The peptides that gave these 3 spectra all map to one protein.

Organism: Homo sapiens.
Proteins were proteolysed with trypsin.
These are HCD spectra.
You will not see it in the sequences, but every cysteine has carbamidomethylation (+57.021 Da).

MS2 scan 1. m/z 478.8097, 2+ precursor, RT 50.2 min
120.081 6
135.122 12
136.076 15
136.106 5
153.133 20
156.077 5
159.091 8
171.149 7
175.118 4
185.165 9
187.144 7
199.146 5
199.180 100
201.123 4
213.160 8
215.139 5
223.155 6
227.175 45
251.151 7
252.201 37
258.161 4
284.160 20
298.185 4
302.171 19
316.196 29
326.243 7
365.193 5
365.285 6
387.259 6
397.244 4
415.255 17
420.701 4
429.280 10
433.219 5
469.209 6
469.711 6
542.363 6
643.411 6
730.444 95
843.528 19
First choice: LISTLIYK[+6.0201]
Estimated confidence: 99%
What each peak is: y1-H2O+ = 135.12 | imm(Y) = 136.08 | y1-NH3+ = 136.11 | y1+ = 153.13 | internal-TL-CO = 187.14 | a2+ = 199.18 | internal-IS = 201.12 | internal-TL = 215.14 | b2+ = 227.18 | internal-IST-H2O = 284.16 | y2-H2O+ = 298.19 | internal-IST = 302.17 | y2+ = 316.20 | a4+ = 387.26 | b4-H2O+ = 397.24 | b4+ = 415.26 | y3+ = 429.28 | y4+ = 542.36 | y5+ = 643.41 | y6+ = 730.44 | y7+ = 843.53

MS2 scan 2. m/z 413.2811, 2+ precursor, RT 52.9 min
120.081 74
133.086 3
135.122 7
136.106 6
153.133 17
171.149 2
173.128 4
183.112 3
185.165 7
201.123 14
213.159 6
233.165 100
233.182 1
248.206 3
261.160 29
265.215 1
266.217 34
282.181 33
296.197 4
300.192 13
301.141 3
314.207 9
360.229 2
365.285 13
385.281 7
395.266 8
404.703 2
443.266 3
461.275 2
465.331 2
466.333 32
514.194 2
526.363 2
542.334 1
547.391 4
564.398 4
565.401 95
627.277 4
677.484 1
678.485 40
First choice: FLVTVIK[+6.0201]
Estimated confidence: 99%
What each peak is: imm(F) = 120.08 | y1-H2O+ = 135.12 | y1-NH3+ = 136.11 | y1+ = 153.13 | internal-VT-CO = 173.13 | internal-VT-H2O = 183.11 | internal-LV-CO = 185.17 | internal-VT = 201.12 | internal-LV = 213.16 | a2+ = 233.17 | y2-H2O+ = 248.21 | b2+ = 261.16 | y2+ = 266.22 | internal-VTV-H2O = 282.18 | internal-LVT-H2O = 296.20 | internal-VTV = 300.19 | internal-LVT = 314.21 | b3+ = 360.23 | y3+ = 365.29 | b4-H2O+ = 443.27 | b4+ = 461.28 | y4+ = 466.33 | b5-H2O+ = 542.33 | y5-H2O+ = 547.39 | y5+ = 565.40 | y6+ = 678.49

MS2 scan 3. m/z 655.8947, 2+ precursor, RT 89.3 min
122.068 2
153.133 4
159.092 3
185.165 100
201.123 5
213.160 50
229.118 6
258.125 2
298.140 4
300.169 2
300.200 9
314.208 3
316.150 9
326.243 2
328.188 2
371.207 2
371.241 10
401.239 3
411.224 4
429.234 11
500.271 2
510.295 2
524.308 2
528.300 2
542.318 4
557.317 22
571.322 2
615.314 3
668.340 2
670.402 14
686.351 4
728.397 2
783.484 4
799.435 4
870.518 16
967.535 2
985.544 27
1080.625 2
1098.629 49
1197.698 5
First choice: LVLDSIIWAFK[+6.0201]
Estimated confidence: 99%
What each peak is: y1+ = 153.13 | imm(W) = 159.09 | a2+ = 185.17 | internal-SI = 201.12 | b2+ = 213.16 | internal-LD = 229.12 | internal-WA = 258.13 | internal-LDS-H2O = 298.14 | internal-IW = 300.17 | y2+ = 300.20 | internal-SII = 314.21 | internal-LDS = 316.15 | b3+ = 326.24 | internal-VLD = 328.19 | internal-IWA = 371.21 | y3+ = 371.24 | internal-LDSI = 429.23 | b5-H2O+ = 510.30 | b5+ = 528.30 | y4+ = 557.32 | y5+ = 670.40 | y6+ = 783.48 | y7+ = 870.52 | y8-H2O+ = 967.54 | y8+ = 985.54 | y9-H2O+ = 1080.63 | y9+ = 1098.63 | y10+ = 1197.70

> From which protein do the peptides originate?
Exportin-1 (XPO1, O14980).

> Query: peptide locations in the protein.
LISTLIYK (246-253), FLVTVIK (516-522), LVLDSIIWAFK (873-883).

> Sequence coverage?
Covered residues: 26/1071 (2%).